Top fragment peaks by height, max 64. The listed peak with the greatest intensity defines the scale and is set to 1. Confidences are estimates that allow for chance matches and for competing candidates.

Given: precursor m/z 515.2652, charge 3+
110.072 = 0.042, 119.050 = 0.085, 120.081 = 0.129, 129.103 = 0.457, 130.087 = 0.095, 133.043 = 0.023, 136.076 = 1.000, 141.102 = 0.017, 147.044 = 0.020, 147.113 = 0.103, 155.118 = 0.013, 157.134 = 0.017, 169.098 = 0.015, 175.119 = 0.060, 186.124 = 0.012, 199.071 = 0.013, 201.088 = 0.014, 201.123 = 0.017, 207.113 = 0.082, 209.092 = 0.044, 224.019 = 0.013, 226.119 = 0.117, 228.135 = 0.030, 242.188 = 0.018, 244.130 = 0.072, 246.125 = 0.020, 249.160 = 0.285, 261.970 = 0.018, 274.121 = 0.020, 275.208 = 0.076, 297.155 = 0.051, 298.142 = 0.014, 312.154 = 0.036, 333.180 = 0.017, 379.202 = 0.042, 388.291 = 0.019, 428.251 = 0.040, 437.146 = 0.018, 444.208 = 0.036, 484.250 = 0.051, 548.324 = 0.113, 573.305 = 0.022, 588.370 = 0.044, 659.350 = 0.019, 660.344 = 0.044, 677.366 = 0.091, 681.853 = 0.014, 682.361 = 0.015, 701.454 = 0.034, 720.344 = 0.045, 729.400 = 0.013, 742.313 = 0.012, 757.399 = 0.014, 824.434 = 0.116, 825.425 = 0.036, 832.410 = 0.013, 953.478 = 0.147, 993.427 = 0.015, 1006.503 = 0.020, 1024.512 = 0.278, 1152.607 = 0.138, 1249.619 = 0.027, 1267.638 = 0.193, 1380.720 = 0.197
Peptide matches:
- YLDKAEFEC[Carbamidomethyl]LKK | 0.99
PTMs: carbamidomethylation on C9; Chemical formula: C70H110N16O21S; Precursor mass error: -0.9 ppm; Explained intensity: 78%; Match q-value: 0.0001; Species: Verticillium dahliae; Observed mass: 1542.774 Da; Order not fixed by the main ion series: none
Identified fragments: 120.081 imm F; 129.103 y1-H2O; 130.087 y1-NH3; 133.043 imm C(cam); 136.076 imm Y; 147.113 y1; 201.088 internal AE; 242.188 internal LK; 244.130 internal DK; 246.125 internal C[Carbamidomethyl]L-CO; 249.160 a2; 274.121 internal C[Carbamidomethyl]L; 275.208 y2; 388.291 y3; 428.251 internal LDKA; 444.208 internal DKAE; 548.324 y4; 573.305 b5-H2O; 659.350 y5-H2O; 660.344 y5-NH3; 677.366 y5; 681.853 y11-H2O++; 682.361 y11-H2O++ iso1; 824.434 y6; 953.478 y7; 1006.503 y8-H2O; 1024.512 y8; 1152.607 y9; 1249.619 y10-H2O; 1267.638 y10; 1380.720 y11

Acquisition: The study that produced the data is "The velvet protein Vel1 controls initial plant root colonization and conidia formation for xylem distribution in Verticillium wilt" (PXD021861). organism=Verticillium dahliae JR2. Conditions of this sample: strain: JR2; material: mycelium; medium: potato dextrose medium; time: 72 h growth; extract: GFP-Trap affinity pull-down. Proteolytic enzyme: trypsin. Instrument: Q Exactive HF. Processing: isotope clusters collapsed and converted to charge 1; other peaks left as measured.